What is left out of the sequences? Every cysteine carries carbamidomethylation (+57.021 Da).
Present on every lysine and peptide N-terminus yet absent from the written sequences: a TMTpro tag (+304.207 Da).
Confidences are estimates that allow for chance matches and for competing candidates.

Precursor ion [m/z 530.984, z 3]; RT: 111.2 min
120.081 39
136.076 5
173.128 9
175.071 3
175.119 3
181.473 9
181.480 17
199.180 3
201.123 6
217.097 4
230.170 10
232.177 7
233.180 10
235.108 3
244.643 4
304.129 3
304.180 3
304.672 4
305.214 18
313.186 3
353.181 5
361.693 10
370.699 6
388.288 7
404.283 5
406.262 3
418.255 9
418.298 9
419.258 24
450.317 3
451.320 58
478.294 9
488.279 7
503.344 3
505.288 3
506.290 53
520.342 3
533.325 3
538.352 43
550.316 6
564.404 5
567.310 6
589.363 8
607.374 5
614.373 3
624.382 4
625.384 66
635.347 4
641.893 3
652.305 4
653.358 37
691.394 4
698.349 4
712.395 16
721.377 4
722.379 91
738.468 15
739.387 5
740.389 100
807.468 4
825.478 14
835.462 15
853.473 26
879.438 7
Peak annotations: 451.32 = y1; 538.35 = y2; 625.38 = y3; 738.47 = y4; 419.26 = b1; 506.29 = b2; 653.36 = b3; 740.39 = b4; 853.47 = b5; 520.34 = y2-H2O; 607.37 = y3-H2O; 488.28 = b2-H2O; 635.35 = b3-H2O; 722.38 = b4-H2O; 835.46 = b5-H2O; 478.29 = a2; 712.40 = a4; 825.48 = a5; 173.13 = int SI-CO; 175.07 = int SS; 201.12 = int SI; 217.10 = int SF-H2O; 235.11 = int SF; 120.08 = Imm-F; 305.21 = tag ion
Proposed sequence: NSFSILSSK (confidence 99%)
Formula: C59[13C]14H121N13[15N]4O21; Monoisotopic mass: 1589.9274 Da; Source protein: Transcription factor Sp2 (Sp2, Q9D2H6); Position in protein: 82-90; Taxon: Mus musculus; Precursor neutral mass: 1589.930 Da

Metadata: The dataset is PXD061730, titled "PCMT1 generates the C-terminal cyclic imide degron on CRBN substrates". Organisms in this study: Homo sapiens and Mus musculus. Recorded for this sample: run type: fraction series; material: hippocampus; tmt channels: wild type and Crbn knockout mice (4 each); fraction: 7. Digested with trypsin. Note that the data were acquired on Orbitrap Eclipse with HCD fragmentation.